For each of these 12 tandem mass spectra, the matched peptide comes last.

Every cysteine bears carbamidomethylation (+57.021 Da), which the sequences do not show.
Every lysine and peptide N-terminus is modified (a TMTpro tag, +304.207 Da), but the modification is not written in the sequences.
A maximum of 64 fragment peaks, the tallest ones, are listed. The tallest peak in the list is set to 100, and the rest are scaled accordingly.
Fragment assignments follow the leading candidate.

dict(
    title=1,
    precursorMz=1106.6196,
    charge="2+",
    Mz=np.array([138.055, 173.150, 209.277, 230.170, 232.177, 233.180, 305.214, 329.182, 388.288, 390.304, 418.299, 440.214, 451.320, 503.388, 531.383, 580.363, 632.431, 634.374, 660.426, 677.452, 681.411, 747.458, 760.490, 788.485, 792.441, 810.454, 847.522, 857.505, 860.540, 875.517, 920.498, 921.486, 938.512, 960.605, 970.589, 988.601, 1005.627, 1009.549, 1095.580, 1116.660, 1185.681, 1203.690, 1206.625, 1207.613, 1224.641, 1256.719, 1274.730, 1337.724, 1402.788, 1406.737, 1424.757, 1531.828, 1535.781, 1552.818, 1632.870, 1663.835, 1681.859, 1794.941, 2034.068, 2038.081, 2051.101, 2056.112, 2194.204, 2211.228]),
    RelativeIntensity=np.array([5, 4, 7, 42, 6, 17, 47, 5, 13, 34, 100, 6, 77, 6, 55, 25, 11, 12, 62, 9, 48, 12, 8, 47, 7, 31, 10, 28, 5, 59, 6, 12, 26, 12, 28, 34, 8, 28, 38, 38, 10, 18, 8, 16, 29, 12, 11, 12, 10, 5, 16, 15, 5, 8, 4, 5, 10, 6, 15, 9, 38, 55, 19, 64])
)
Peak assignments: y1 +K 451.320, y2 +E 580.363, y3 +T 681.411, y4 +E 810.454, y5 +Q 938.512, y6 +A 1009.549, y8 +QS 1224.641, y9 +I 1337.724, y10 +S 1424.757, y11 +Q 1552.818, y12 +E 1681.859, y13 +L 1794.941, b1 +L 418.299, b2 +L 531.383, b3 +E 660.426, b4 +Q 788.485, b5 +S 875.517, b6 +I 988.601, b7 +Q 1116.660, b8 +S 1203.690, b9 +A 1274.730, b10 +Q 1402.788, b11 +E 1531.828, b12 +T 1632.870, y4-H2O 792.441, y5-H2O 920.498, y5-NH3 921.486, y8-H2O 1206.625, y8-NH3 1207.613, y10-H2O 1406.737, y11-NH3 1535.781, y12-H2O 1663.835, b5-H2O 857.505, b6-H2O 970.589, b8-H2O 1185.681, b9-H2O 1256.719, a1 390.304, a2 503.388, a3 632.431, a4 760.490, a5 847.522, a6 960.605, internal-QSI 329.182, cleaved tag 305.214
Best match: LLEQSIQSAQETEK
How sure: 99%
Precursor mass error: +0.1 ppm | Precursor neutral mass: 2211.225 Da

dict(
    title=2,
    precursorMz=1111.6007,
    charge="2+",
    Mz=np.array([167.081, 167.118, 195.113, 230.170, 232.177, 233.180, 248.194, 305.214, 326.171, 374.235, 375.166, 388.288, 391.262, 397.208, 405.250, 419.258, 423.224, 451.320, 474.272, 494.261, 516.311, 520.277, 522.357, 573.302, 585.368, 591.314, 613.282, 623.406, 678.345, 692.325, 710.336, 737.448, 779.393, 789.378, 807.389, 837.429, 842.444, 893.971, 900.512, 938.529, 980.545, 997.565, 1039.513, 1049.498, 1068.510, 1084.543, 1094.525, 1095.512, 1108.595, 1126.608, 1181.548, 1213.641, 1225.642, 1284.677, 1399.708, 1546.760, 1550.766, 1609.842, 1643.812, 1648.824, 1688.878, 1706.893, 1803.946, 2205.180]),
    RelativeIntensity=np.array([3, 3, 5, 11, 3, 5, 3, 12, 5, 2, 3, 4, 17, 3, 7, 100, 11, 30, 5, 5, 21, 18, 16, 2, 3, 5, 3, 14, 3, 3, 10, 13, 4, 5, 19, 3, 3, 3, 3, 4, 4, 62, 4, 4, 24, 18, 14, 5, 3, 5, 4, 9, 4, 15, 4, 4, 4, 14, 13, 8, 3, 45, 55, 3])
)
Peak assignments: y1 +K 451.320, y2 +A 522.357, y3 +T 623.406, y4 +N 737.448, y5 +Y 900.512, y6 +P 997.565, y7 +E 1126.608, y8 +S 1213.641, y9 +A 1284.677, y10 +D 1399.708, y12 +PL 1609.842, y13 +P 1706.893, y14 +P 1803.946, b1 +N 419.258, b2 +P 516.311, b6 938.529, b9 +ASE 1225.642, y6-NH3 980.545, y7-H2O 1108.595, y13-H2O 1688.878, y14-NH3 2+ 893.971, a1 391.262, a3 585.368, internal-PP-CO 167.118, internal-PP 195.113, internal-PLD 326.171, internal-PYN 375.166, internal-PLDA 397.208, internal-PPPL 405.250, internal-PPLD 423.224, internal-PPLDA 494.261, internal-PPPLD 520.277, internal-PPPLDA 591.314, internal-PLDASE 613.282, cleaved tag 305.214
Best match: NPPPLDASEPYNTAK
How sure: 99%
Precursor mass error: -0.3 ppm | Precursor neutral mass: 2221.187 Da

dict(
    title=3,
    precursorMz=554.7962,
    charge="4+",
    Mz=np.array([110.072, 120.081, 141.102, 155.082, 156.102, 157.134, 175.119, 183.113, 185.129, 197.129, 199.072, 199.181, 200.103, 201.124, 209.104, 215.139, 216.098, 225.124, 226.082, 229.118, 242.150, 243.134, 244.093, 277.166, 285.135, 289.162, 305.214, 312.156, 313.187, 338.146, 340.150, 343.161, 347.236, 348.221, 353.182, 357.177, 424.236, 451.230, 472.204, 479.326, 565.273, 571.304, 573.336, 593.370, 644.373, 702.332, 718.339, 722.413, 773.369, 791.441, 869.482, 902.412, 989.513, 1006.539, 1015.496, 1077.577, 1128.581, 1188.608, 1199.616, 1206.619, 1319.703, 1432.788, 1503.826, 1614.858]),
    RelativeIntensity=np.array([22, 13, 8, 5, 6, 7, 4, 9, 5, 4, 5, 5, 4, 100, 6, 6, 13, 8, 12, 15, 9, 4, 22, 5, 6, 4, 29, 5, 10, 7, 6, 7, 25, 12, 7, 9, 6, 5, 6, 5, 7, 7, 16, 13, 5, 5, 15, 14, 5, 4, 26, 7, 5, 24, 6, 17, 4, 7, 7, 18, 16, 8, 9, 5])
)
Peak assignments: y1 +R 175.119, y2 +N 289.162, y4 +FE 565.273, y5 +H 702.332, y6 +A 773.369, y7 +E 902.412, y8 +I 1015.496, y9 +L 1128.581, y10 +A 1199.616, immonium H 110.072, immonium F 120.081, cleaved tag 305.214
Best match: DLNELQALIEAHFENR
How sure: 90%
Precursor mass error: -0.0 ppm | Precursor neutral mass: 2215.156 Da

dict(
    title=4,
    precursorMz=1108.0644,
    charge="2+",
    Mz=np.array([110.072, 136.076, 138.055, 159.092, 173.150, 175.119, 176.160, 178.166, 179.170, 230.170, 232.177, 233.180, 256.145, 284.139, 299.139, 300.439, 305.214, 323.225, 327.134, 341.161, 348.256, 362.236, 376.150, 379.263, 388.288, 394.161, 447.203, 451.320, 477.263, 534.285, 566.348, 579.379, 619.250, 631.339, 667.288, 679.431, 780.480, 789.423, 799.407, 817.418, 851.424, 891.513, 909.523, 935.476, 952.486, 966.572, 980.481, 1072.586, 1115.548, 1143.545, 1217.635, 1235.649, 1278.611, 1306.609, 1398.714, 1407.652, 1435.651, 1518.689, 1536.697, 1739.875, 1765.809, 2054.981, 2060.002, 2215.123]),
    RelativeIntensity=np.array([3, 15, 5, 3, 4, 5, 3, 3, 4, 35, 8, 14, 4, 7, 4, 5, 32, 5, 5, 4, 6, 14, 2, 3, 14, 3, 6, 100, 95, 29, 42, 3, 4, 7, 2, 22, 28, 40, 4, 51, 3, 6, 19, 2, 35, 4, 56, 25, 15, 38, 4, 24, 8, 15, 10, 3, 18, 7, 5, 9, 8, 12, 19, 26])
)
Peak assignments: y1 +K 451.320, y2 +D 566.348, y3 +I 679.431, y4 +T 780.480, y5 +E 909.523, y6 +Y 1072.586, y7 +Y 1235.649, y8 +Y 1398.714, b1 +G 362.236, b2 +D 477.263, b3 +G 534.285, b4 +P 631.339, b5 +W 817.418, b6 +Y 980.481, b7 +Y 1143.545, b8 +Y 1306.609, b9 +E 1435.651, b10 +T 1536.697, y5-H2O 891.513, y7-H2O 1217.635, b5-H2O 799.407, b10-H2O 1518.689, a5 789.423, a6 952.486, a7 1115.548, a8 1278.611, a9 1407.652, parent 2215.123, internal-PW-CO 256.145, internal-PW 284.139, internal-YY-CO 299.139, internal-YY 327.134, internal-GPW 341.161, internal-YET-H2O 376.150, internal-YET 394.161, internal-PWY 447.203, immonium Y 136.076, immonium W 159.092, cleaved tag 305.214
Best match: GDGPWYYYETIDK
How sure: 99%
Precursor mass error: +0.5 ppm | Precursor neutral mass: 2214.114 Da

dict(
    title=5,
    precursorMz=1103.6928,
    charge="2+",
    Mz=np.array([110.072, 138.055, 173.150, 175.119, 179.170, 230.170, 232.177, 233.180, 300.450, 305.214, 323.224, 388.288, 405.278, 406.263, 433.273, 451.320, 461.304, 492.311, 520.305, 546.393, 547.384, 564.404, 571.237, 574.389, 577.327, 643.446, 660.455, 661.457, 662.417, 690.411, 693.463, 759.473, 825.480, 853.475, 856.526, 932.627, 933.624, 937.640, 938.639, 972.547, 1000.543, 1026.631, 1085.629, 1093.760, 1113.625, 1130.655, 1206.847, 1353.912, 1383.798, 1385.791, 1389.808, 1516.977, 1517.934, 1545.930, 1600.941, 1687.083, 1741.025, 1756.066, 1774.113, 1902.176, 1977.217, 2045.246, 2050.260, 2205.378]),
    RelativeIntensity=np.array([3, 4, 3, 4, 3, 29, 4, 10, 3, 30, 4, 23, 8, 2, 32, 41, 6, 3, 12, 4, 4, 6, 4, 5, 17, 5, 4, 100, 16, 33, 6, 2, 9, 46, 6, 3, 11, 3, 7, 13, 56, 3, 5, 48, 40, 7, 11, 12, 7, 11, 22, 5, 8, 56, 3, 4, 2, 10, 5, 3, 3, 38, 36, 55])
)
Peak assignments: y1 +K 451.320, y2 +L 564.404, y3 +P 661.457, y4 +K 1093.760, y5 +I 1206.847, y6 +F 1353.912, y7 +Y 1516.977, y9 +GL 1687.083, y10 +S 1774.113, b1 +Q 433.273, b2 +S 520.305, b3 +G 577.327, b4 +L 690.411, b5 +Y 853.475, b6 +F 1000.543, b7 +I 1113.625, b8 +K 1545.930, b10 +PL 1756.066, y2-H2O 546.393, y3-H2O 643.446, a1 405.278, a2 492.311, a4 662.417, a5 825.480, a6 972.547, a7 1085.629, a8 1517.934, internal-FIK 693.463, internal-YFIK 856.526, cleaved tag 305.214
Best match: QSGLYFIKPLK
How sure: 99%
Precursor mass error: +0.2 ppm | Precursor neutral mass: 2205.371 Da

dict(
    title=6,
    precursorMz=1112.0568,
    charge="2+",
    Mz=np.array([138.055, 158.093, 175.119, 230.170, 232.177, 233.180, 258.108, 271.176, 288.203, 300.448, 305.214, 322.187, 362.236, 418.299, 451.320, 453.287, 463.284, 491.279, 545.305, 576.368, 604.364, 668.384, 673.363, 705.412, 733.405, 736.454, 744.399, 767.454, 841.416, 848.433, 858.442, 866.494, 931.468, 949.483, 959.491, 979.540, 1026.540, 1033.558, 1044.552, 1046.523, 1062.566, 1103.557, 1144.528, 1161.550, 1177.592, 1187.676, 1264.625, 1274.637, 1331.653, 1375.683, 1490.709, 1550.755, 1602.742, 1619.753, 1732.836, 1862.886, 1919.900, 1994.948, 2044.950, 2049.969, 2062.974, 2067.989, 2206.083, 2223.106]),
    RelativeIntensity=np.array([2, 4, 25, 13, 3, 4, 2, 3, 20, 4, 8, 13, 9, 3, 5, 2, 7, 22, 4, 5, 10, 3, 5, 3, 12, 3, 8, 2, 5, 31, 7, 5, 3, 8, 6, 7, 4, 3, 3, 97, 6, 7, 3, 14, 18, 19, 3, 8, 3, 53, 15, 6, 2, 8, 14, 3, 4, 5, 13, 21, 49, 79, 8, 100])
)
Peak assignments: y1 +R 175.119, y2 +L 288.203, y4 +QE 545.305, y5 +Q 673.363, y6 +A 744.399, y7 +N 858.442, y8 +T 959.491, y9 +S 1046.523, y10 +D 1161.550, y11 +L 1274.637, y12 +T 1375.683, y13 +D 1490.709, y14 +E 1619.753, y15 +L 1732.836, b1 +G 362.236, b2 +E 491.279, b3 +L 604.364, b4 +E 733.405, b5 +D 848.433, b6 +T 949.483, b7 +L 1062.566, b8 +D 1177.592, b9 +S 1264.625, b12 +TNA 1550.755, y1-NH3 158.093, y2-NH3 271.176, y7-NH3 841.416, y10-NH3 1144.528, b6-H2O 931.468, b7-H2O 1044.552, a2 463.284, a3 576.368, a4 705.412, parent 2223.106, internal-QE 258.108, cleaved tag 305.214
Best match: GELEDTLDSTNAQQELR
How sure: 99%
Precursor mass error: +0.1 ppm | Precursor neutral mass: 2222.099 Da

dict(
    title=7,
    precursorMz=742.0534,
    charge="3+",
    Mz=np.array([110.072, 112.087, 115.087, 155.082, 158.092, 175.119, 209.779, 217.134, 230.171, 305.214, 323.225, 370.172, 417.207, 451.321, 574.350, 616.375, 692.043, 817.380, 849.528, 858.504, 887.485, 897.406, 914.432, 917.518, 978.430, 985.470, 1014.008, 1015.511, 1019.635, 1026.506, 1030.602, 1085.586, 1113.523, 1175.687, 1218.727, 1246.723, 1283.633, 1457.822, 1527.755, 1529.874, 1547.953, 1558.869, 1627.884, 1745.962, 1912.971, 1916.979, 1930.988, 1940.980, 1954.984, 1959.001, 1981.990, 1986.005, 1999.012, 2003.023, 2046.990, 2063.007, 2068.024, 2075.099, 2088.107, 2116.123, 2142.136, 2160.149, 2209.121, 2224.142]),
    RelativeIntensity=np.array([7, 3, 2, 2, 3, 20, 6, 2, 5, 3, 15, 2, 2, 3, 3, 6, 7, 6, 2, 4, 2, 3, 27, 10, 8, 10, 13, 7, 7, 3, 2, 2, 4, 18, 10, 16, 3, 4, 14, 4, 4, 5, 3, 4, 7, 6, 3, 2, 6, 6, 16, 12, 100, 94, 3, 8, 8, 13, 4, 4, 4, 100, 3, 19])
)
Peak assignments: y1 +R 175.119, y9 978.430, b8 1175.687, b9 +A 1246.723, b12 +PGG 1457.822, b13 +T 1558.869, b15 2+ +SQ 887.485, y1-NH3 158.092, y8-CH4SO 817.380, y9-CH4SO 914.432, y10-CH4SO 985.470, y11-CH4SO 1113.523, y13-CH4SO 1283.633, y15-CH4SO 1527.755, b3-NH3 616.375, b6-NH3 917.518, b7-NH3 1030.602, b14-H2O 1627.884, a9 1218.727, parent 2224.142, immonium R-NH3 112.087, cleaved tag 305.214
Best match: TARPFGIQAPGGTSQM[Oxidation]ER
How sure: 90%
Precursor mass error: -0.3 ppm | Precursor neutral mass: 2223.138 Da

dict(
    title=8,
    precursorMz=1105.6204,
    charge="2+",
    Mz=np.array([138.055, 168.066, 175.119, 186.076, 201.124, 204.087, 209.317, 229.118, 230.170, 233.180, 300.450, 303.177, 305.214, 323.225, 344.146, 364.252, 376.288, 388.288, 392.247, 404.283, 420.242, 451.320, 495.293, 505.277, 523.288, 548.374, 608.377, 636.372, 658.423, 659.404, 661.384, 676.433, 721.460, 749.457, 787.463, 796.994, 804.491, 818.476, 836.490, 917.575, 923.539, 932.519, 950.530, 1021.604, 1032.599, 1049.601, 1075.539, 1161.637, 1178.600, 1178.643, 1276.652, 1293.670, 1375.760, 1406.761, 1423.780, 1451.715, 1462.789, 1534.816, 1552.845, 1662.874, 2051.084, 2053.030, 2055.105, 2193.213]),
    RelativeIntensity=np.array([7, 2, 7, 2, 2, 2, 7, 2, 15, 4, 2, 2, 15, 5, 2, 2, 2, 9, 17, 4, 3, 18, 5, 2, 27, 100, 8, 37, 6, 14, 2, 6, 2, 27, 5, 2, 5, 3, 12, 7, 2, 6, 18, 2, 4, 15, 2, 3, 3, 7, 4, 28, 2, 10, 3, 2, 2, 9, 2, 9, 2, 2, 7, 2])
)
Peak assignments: y1 +K 451.320, y2 +P 548.374, y3 +Q 676.433, y4 +Q 804.491, y5 +L 917.575, y6 +D 1032.599, y7 +E 1161.637, b1 +S 392.247, b2 +M 523.288, b3 +I 636.372, b4 +L 749.457, b5 +S 836.490, b6 +N 950.530, b7 +V 1049.601, b8 +E 1178.643, b9 +D 1293.670, b10 +L 1406.761, b11 +Q 1534.816, b12 +Q 1662.874, y3-H2O 658.423, y3-NH3 659.404, y4-NH3 787.463, b2-H2O 505.277, b5-H2O 818.476, b6-H2O 932.519, b9-NH3 1276.652, a1 364.252, a2 495.293, a3 608.377, a4 721.460, a7 1021.604, internal-LS 201.124, internal-VE 229.118, internal-VED 344.146, cleaved tag 305.214
Best match: SMILSNVEDLQQPK
How sure: 99%
Precursor mass error: -0.5 ppm | Precursor neutral mass: 2209.226 Da

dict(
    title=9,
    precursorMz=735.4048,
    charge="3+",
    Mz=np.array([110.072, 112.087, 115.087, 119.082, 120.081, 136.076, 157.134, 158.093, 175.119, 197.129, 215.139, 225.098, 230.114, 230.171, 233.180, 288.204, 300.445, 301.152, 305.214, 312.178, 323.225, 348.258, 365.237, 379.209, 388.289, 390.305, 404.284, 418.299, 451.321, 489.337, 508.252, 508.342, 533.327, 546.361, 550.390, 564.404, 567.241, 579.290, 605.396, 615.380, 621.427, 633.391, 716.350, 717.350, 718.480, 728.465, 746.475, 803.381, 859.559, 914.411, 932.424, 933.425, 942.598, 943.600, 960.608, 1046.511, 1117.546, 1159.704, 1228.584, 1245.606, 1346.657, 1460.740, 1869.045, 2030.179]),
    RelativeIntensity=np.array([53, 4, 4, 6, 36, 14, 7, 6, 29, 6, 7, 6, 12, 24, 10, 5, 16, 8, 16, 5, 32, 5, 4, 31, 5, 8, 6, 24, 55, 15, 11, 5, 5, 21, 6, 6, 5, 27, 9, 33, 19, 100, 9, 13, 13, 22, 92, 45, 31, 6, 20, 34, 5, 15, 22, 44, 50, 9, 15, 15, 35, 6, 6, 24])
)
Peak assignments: y1 +R 175.119, y3 +GF 379.209, y4 +E 508.252, y5 +A 579.290, y6 +H 716.350, y7 +S 803.381, y8 +E 932.424, b1 +L 418.299, b2 +A 489.337, b3 +G 546.361, b4 +S 633.391, b5 +L 746.475, b6 +L 859.559, b7 +T 960.608, b9 +QA 1159.704, y1-NH3 158.093, y8-H2O 914.411, b4-H2O 615.380, b5-H2O 728.465, b7-H2O 942.598, a1 390.305, a4 605.396, a5 718.480, internal-LT-H2O 197.129, internal-LT 215.139, internal-SH 225.098, internal-TQ 230.114, internal-TQA 301.152, immonium H 110.072, immonium R-NH3 112.087, immonium F 120.081, cleaved tag 305.214
Best match: LAGSLLTQALESHAEGFR
How sure: 99%
Precursor mass error: +0.2 ppm | Precursor neutral mass: 2203.193 Da

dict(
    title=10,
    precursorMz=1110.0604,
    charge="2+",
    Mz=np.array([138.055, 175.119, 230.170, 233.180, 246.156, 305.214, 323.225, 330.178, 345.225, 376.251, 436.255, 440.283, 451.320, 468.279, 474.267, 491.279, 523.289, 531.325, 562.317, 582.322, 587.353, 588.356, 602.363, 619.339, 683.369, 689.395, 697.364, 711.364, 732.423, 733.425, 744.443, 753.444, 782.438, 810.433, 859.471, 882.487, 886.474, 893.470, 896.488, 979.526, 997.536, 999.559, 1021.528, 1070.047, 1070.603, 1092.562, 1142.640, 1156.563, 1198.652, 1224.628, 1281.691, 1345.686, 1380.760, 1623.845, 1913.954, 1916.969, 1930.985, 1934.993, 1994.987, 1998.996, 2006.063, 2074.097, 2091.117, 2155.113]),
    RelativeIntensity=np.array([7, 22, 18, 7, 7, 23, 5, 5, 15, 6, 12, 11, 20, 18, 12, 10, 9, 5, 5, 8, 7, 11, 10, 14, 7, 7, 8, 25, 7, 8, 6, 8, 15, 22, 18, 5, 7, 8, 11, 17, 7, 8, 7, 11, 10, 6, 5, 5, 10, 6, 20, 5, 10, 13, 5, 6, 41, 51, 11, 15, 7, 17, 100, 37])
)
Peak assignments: y1 +R 175.119, y2 +A 246.156, y5 +ALT 531.325, y6 +A 602.363, y7 +S 689.395, b1 +Y 468.279, b2 +N 582.322, b3 +E 711.364, b4 +V 810.433, b7 +M[Oxidation]QA 1156.563, y3-NH3 330.178, y9-CH4SO 886.474, y10-CH4SO 999.559, y11-CH4SO 1070.603, y12-CH4SO 1198.652, y13-CH4SO 1345.686, b5-CH4SO 893.470, b6-CH4SO 1021.528, b7-CH4SO 1092.562, a1 440.283, a3 683.369, a4 782.438, cleaved tag 305.214
Best match: YNEVM[Oxidation]QALNM[Oxidation]SAALTAR
How sure: 99%
Precursor mass error: +0.7 ppm | Precursor neutral mass: 2218.106 Da

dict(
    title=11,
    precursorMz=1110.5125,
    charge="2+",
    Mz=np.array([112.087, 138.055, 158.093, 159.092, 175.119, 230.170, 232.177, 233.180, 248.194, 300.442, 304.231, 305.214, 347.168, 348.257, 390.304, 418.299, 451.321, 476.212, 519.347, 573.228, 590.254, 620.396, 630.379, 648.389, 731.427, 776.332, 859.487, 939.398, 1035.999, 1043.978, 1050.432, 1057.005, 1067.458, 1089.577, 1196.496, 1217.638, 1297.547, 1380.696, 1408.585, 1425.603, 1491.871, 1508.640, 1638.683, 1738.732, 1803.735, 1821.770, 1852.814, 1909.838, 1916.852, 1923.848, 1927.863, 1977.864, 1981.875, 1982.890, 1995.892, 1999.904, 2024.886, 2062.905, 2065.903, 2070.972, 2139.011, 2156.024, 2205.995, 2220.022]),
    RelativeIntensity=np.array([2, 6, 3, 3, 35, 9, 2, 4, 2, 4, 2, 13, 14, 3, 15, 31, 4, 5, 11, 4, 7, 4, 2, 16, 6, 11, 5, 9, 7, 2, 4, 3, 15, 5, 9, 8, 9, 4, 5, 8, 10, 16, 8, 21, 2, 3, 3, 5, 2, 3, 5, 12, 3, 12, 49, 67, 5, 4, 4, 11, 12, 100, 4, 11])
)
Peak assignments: y1 +R 175.119, y3 +GD 347.168, y4 +E 476.212, y5 +N 590.254, y6 +W 776.332, y7 +Y 939.398, y8 +Q 1067.458, y9 +E 1196.496, y10 +T 1297.547, y11 +Q 1425.603, b1 +L 418.299, b2 +T 519.347, b3 +E 648.389, y1-NH3 158.093, y5-NH3 573.228, y8-NH3 1050.432, y11-NH3 1408.585, y12-CH4SO 1508.640, y14-CH4SO 1738.732, b3-H2O 630.379, b4-CH4SO 731.427, b5-CH4SO 859.487, b7-CH4SO 1089.577, b8-CH4SO 1217.638, b9-CH4SO 1380.696, a1 390.304, a3 620.396, parent 2220.022, immonium R-NH3 112.087, immonium W 159.092, cleaved tag 305.214
Best match: LTEM[Oxidation]QTEQYWNEGDR
How sure: 99%
Precursor mass error: -0.9 ppm | Precursor neutral mass: 2219.010 Da

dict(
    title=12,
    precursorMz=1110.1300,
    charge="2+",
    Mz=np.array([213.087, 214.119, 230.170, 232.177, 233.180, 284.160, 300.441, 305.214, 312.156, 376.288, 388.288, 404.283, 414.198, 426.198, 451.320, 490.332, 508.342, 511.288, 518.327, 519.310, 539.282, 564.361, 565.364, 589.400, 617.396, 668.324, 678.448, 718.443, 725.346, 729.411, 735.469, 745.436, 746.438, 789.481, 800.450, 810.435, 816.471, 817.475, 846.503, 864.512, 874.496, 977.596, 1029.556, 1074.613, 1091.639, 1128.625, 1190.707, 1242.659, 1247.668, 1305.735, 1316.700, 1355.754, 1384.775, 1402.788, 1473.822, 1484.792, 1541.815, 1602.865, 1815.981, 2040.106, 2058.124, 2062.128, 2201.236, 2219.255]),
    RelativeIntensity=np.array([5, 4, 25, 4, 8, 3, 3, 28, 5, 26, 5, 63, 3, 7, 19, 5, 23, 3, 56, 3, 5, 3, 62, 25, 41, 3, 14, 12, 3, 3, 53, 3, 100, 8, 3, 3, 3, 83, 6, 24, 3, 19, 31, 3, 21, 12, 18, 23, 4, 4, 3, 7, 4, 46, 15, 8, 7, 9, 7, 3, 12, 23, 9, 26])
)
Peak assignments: y1 +K 451.320, y2 +G 508.342, y3 +G 565.364, y4 +L 678.448, y5 +G 735.469, y6 +E 864.512, y7 +L 977.596, y8 +N 1091.639, y9 +V 1190.707, y10 +D 1305.735, y11 +P 1402.788, y12 +A 1473.822, y13 +E 1602.865, y15 +NV 1815.981, b1 +V 404.283, b2 +N 518.327, b3 +V 617.396, b4 +E 746.438, b5 +A 817.475, b7 +PD 1029.556, b8 +V 1128.625, b9 +N 1242.659, b10 +L 1355.754, b11 +E 1484.792, b12 +G 1541.815, y5-NH3 718.443, y6-H2O 846.503, y8-NH3 1074.613, y11-H2O 1384.775, b4-NH3 729.411, b5-NH3 800.450, a1 376.288, a2 490.332, a3 589.400, a5 789.481, parent 2219.255, internal-PD 213.087, internal-NV 214.119, internal-PDV 312.156, internal-NVEA 414.198, internal-PDVN 426.198, internal-PDVNL 539.282, internal-PDVNLE 668.324, cleaved tag 305.214
Best match: VNVEAPDVNLEGLGGK
How sure: 99%
Precursor mass error: +0.0 ppm | Precursor neutral mass: 2218.245 Da

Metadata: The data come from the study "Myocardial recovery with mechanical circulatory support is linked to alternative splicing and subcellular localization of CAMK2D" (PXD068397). Sample: Homo sapiens. Proteolysis was carried out with trypsin. MS/MS acquired on Q Exactive HF-X. The peak lists were processed by MaxQuant, which moves fragments of known charge to their 1+ m/z.